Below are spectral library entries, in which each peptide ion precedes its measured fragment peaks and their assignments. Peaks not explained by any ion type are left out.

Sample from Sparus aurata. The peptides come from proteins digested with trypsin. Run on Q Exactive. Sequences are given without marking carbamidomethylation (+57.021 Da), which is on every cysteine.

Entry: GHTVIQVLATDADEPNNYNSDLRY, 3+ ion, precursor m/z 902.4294
195.086	213	b2
288.117	190	internal ATD
296.134	202	b3
302.096	124	internal DAD
368.209	226	b7(2+)
377.192	143	b4-H2O
395.201	138	b4
403.143	209	internal TDAD
424.751	130	b8(2+)
460.270	238	b9(2+)
508.286	340	b5
636.341	378	b6
735.411	999	b7
767.364	215	y6
820.501	141	a8
848.493	591	b8
919.531	377	b9
1020.575	113	b10
1303.663	109	b13-H2O
1321.671	118	b13
1450.710	262	b14
Reliability: very high